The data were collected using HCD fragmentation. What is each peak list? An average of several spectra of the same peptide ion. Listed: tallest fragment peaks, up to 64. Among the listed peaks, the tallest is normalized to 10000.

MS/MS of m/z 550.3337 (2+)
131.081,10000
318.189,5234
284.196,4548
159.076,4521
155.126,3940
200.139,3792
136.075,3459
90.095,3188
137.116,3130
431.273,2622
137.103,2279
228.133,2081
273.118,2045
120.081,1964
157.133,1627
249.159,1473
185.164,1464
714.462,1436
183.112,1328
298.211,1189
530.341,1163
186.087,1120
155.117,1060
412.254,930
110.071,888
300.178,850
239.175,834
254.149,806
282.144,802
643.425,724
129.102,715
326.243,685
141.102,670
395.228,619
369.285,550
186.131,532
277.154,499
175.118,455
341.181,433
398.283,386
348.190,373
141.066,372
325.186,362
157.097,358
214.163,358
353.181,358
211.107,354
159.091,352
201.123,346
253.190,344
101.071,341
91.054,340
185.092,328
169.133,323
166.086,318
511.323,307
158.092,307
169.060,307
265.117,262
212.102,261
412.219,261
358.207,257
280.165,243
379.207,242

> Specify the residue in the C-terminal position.
Lysine, written K.

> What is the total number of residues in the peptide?
Its length is 10 residues.

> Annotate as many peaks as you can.
155.13 y1+; 318.19 y2+; 431.27 y3+; 530.34 y4+; 643.43 y5+; 714.46 y6+; 159.08 b2+; 273.12 b3+; 137.12 y1-H2O+; 300.18 y2-H2O+; 141.07 b2-H2O+; 131.08 a2+; 158.09 internal-AN-CO; 186.09 internal-AN; 200.14 internal-NI-CO; 228.13 internal-NI; 249.16 internal-LY-CO; 277.15 internal-LY; 284.20 internal-ALV; 298.21 internal-IAL; 326.24 internal-LVL; 412.25 internal-NIAL; 136.08 immonium Y

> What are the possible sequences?
  SANIALVLYK[+8.0142], probability 0.99